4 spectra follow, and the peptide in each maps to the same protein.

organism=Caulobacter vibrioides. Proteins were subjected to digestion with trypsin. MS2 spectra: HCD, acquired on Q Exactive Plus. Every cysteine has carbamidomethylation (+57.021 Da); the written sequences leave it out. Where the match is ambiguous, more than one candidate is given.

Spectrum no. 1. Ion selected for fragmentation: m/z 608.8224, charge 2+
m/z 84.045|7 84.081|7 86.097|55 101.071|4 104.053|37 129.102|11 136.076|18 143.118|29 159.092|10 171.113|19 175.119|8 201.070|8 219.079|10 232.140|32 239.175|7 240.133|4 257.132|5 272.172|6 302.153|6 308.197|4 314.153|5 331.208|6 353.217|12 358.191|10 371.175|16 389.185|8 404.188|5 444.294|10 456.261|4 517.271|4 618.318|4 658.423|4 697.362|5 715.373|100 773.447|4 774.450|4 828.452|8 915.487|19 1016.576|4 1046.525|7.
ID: GIMSLPTLGDGR (confident)
Explained peaks: 86.097 imm L/I, 104.053 imm M, 143.118 a2, 171.113 b2, 175.119 y1, 201.070 int(MS-H2O), 219.079 int(MS), 232.140 y2, 302.153 b3, 358.191 y7 2+, 371.175 b4-H2O, 389.185 b4, 404.188 y4, 517.271 y5, 618.318 y6, 697.362 y7-H2O, 715.373 y7, 828.452 y8, 915.487 y9, 1046.525 y10
Likely interfering peptide: QNYTWLDKDTLLVGR (3+), giving 331.208 y3, 444.294 y4, 658.423 y6, 773.447 y7, 1016.576 y9

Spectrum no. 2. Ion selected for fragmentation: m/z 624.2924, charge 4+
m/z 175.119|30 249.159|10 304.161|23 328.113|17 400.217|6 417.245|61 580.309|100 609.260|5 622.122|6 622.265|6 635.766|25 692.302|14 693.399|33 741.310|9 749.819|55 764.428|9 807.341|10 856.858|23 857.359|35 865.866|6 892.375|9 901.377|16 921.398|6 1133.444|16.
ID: SRDWFDNPDHIDMTALYLER (confident)
Explained peaks: 175.119 y1, 304.161 y2, 400.217 y3-NH3, 417.245 y3, 580.309 y4, 635.766 b10 2+, 693.399 y5, 741.310 b12-NH3 2+, 749.819 b12 2+, 764.428 y6, 807.341 b6, 856.858 b14-H2O 2+, 857.359 b14-NH3 2+, 865.866 b14 2+, 892.375 b15-H2O 2+, 901.377 b15 2+

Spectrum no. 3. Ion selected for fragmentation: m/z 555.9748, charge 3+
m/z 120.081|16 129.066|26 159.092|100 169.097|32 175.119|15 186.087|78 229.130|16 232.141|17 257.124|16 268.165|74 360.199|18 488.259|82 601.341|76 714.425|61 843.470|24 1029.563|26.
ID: AGGAPAVLWELLQQGR (confident)
Explained peaks: 129.066 b2, 159.092 imm W, 169.097 int(AP), 175.119 y1, 186.087 b3, 229.130 a4, 232.141 y2, 257.124 b4, 268.165 int(PAV), 360.199 y3, 488.259 y4, 601.341 y5, 714.425 y6, 843.470 y7

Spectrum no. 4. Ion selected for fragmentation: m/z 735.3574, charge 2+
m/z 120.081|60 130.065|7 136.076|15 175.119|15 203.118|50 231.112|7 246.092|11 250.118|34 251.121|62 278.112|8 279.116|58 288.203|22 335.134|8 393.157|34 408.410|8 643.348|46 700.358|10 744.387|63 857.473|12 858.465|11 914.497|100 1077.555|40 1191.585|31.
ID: FMNYGITPEELR (confident)
Explained peaks: 120.081 imm F, 136.076 imm Y, 175.119 y1, 246.092 int(MN), 250.118 int(NY-CO), 251.121 a2, 278.112 int(NY), 279.116 b2, 288.203 y2, 335.134 int(NYG), 393.157 b3, 643.348 y5, 744.387 y6, 857.473 y7, 914.497 y8, 1077.555 y9, 1191.585 y10

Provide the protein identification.
D-xylonate dehydratase (xylD, Q9A9Z2).

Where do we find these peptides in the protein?
SRDWFDNPDHIDMTALYLER (15-34), FMNYGITPEELR (35-46), AGGAPAVLWELLQQGR (330-345), GIMSLPTLGDGR (481-492).

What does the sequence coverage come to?
Coverage = 60/595 residues = 10%.